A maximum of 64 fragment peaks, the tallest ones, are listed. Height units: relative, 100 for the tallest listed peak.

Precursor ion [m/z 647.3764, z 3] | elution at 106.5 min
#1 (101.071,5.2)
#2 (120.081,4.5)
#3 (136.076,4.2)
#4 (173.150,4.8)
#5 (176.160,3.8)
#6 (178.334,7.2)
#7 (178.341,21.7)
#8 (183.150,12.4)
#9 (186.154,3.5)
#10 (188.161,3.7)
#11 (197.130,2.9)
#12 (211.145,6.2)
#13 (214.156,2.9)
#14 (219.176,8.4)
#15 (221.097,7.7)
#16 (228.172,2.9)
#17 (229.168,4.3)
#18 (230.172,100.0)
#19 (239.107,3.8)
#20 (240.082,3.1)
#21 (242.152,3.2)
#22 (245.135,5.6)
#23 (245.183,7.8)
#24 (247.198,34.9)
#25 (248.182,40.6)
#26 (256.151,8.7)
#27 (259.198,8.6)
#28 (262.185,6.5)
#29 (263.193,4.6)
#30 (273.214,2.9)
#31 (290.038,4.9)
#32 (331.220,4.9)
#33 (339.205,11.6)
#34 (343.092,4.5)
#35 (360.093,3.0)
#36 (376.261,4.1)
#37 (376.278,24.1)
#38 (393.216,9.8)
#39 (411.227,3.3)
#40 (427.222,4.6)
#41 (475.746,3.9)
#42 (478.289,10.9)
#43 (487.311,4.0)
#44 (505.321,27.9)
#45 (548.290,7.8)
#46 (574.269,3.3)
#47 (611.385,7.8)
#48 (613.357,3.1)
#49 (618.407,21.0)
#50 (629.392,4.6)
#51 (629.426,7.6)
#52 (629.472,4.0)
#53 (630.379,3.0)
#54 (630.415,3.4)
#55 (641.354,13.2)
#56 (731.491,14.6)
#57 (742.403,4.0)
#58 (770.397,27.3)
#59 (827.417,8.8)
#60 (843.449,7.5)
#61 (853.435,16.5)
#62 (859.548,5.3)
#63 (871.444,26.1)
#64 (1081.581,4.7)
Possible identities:
#1 (+229.16)-TFYETPLQLLEK(+229.16) (confidence 0.99)
Mods: a TMT 6/10/11-plex tag on the N-terminus and a TMT 6/10/11-plex tag on K12; Monoisotopic mass: 1939.1072 Da; Precursor error: +0.1 ppm; Cleavages seen: 10 of 11; Species: Homo sapiens; Residues the ladder does not order: P6-L7
Annotation: 230.172 -> tag ion, 505.321 -> y2, 770.397 -> b4, 871.444 -> b5, 376.278 -> y1, 618.407 -> y3, 853.435 -> b5-H2O, 731.491 -> y4, 641.354 -> b3, 339.205 -> int PLQ, 478.289 -> b2, 843.449 -> a5, 859.548 -> y5, 101.071 -> imm(Q), 331.220 -> b1, 1081.581 -> b7, 120.081 -> imm(F), 136.076 -> imm(Y), 742.403 -> a4, 487.311 -> y2-H2O, 613.357 -> a3

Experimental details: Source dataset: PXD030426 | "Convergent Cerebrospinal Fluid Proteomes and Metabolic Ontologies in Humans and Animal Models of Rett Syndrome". Organisms in this study: Homo sapiens and Rattus norvegicus. Cleavage enzyme: trypsin. Instrument = Orbitrap Fusion Lumos; fragmentation = HCD.